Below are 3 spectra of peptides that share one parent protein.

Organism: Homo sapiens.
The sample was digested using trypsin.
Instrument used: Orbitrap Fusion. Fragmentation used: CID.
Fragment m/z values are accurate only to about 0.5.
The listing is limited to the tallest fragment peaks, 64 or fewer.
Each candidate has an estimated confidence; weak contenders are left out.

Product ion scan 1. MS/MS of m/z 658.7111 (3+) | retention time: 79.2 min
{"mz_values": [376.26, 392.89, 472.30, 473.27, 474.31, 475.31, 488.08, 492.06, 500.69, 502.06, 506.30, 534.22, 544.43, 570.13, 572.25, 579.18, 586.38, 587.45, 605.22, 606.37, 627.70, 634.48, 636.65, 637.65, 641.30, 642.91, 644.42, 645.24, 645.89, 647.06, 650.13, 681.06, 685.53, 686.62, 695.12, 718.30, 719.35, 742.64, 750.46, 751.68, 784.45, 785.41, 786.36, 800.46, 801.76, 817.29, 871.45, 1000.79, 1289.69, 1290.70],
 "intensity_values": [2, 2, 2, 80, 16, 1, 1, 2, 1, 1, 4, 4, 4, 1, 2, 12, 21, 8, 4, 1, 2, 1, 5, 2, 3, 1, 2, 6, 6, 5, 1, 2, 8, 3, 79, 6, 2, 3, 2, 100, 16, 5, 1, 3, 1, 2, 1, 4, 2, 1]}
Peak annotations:
- 376.26: y1 +K[TMT6plex]
- 473.27: y2 +P
- 586.38: y3 +L
- 800.46: y5 +DV
- 784.45: b5
- 695.12: b11^2+
- 751.68: b12^2+ +L
- 579.18: b9-H2O^2+ or b9-NH3^2+
- 474.31: y2 13C
- 587.45: y3 13C
- 785.41: b5 13C
Peptide: [TMT6plex]-DGK[Acetyl]LVSESSDVLPK[TMT6plex]
Probability correct: 99%

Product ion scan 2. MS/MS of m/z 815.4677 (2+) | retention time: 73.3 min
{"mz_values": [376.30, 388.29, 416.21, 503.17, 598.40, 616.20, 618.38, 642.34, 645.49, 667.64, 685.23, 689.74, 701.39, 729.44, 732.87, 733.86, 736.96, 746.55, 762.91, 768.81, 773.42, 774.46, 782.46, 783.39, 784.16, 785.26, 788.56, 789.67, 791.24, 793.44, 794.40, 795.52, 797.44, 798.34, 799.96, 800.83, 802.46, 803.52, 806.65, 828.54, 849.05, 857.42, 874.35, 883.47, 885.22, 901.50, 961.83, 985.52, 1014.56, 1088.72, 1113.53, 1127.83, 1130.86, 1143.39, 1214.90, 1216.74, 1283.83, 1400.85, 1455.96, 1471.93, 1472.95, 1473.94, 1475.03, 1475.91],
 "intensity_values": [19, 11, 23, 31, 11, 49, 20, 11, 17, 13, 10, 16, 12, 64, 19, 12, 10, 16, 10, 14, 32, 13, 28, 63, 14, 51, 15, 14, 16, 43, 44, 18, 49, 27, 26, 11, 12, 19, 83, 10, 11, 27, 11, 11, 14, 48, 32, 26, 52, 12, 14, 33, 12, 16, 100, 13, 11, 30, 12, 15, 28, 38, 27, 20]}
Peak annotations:
- 645.49: y5
- 773.42: y6 +Q
- 901.50: y7 +Q
- 1014.56: y8 +L
- 1127.83: y9 +L
- 416.21: b1 +[TMT6plex]-W
- 503.17: b2 +S
- 729.44: b4 +LL
- 857.42: b5 +Q
- 985.52: b6 +Q
- 1113.53: b7 +Q
- 1283.83: b8 +K[Acetyl]
- 642.34: b8^2+
- 883.47: y7-H2O
- 598.40: b3-H2O
- 388.29: a1
- 701.39: a4
- 806.65: prec-H2O^2+
- 774.46: y6 13C
Peptide: [TMT6plex]-WSLLQQQK[Acetyl]TAR
Probability correct: 99%

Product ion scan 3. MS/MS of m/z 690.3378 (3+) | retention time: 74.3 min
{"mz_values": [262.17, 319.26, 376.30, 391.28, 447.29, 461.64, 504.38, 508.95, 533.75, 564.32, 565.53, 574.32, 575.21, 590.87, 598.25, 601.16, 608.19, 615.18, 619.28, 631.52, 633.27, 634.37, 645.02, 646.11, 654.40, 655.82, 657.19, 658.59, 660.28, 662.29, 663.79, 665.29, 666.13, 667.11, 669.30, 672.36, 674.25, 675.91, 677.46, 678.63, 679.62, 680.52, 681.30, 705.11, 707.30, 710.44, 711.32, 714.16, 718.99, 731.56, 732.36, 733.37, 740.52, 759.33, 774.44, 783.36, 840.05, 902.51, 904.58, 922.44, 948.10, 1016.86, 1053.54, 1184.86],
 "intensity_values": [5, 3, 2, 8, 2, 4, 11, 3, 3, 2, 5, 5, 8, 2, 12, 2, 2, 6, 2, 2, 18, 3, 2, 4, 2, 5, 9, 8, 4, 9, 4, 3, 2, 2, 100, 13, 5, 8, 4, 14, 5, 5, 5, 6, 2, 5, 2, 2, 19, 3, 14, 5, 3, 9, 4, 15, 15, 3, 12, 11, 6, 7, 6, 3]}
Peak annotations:
- 262.17: y2 +SR
- 391.28: y3 +E
- 504.38: y4 +L
- 633.27: y5 +E
- 732.36: y6 +V
- 902.51: y7 +K[Acetyl]
- 508.95: y8^2+ +N
- 574.32: y9^2+ +M
- 655.82: y10^2+ +Y
- 759.33: b5
- 922.44: b6 +Y
- 1053.54: b7 +M
- 669.30: b9^2+ +NK[Acetyl]
- 718.99: b10^2+ +V
- 783.36: b11^2+ +E
- 840.05: b12^2+ +L
- 904.58: b13^2+ +E
- 948.10: b14^2+ +S
- 575.21: b8-H2O^2+
- 634.37: y5 13C
- 733.37: y6 13C
Peptide: [TMT6plex]-DVDEAYMNK[Acetyl]VELESR
Probability correct: 99%

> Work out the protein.
Keratin, type II cytoskeletal 8 (KRT8, P05787).

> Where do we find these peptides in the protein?
WSLLQQQKTAR (123-133), DVDEAYMNKVELESR (199-213), DGKLVSESSDVLPK (470-483).

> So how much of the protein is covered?
They cover 40 of 483 residues (8%).